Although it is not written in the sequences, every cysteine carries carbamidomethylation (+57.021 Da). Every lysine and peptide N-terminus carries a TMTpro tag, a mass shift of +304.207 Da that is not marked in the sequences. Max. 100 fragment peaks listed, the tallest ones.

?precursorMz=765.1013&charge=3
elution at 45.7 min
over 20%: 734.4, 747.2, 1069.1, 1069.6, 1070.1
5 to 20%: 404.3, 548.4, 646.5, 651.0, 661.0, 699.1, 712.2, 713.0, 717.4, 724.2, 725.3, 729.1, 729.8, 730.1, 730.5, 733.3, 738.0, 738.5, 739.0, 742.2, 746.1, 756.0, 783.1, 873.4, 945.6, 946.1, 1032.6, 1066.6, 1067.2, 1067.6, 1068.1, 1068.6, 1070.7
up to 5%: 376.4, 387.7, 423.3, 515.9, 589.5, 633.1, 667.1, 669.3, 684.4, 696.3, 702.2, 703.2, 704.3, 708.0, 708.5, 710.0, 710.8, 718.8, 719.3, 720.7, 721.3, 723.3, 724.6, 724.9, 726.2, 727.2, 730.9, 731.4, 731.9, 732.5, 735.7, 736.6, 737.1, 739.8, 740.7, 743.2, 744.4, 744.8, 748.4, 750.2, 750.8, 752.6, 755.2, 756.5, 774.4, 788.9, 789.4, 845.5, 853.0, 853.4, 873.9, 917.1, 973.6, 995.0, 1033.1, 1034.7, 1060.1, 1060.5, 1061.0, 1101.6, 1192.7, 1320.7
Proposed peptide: VGGAGAGAGAGAGTGSVSRPK
Probability correct: 90%
Lower-ranked matches: none close
Modifications: only the fixed ones
Monoisotopic mass: 2292.2795 Da
Mass error: +1.1 ppm
Share of listed intensity explained: 8%
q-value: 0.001
From protein: Thymidylate kinase (tmk, A0A291QD58)
Taxon: Streptomyces formicae
Measured neutral mass: 2292.282 Da
Stretches of unproven order: G2-A4, G7-A8, G9-A10, G11-A12, G13-T14, G15-R19, P20-K21
Peaks accounted for: 404.3 (b1) | 548.4 (y2) | 589.5 (b4) | 646.5 (b5) | 717.4 (b6) | 845.5 (b8) | 945.6 (y20++) | 973.6 (b10) | 1034.7 (y7) | 1101.6 (b12) | 1192.7 (y9) | 1320.7 (y11)

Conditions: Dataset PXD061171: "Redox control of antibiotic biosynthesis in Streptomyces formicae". Sample from Streptomyces formicae. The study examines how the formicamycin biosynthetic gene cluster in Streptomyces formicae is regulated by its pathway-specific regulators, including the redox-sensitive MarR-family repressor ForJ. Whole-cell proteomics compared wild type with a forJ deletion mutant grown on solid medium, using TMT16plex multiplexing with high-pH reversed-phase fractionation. Sample details: material: whole-cell biomass; medium: SFM agar; time: 5 days growth. Peptides were generated by digestion with trypsin. Peptides were fragmented with CID and the spectra were recorded on Orbitrap Eclipse. The fragment scans are low resolution (about ±0.5 m/z).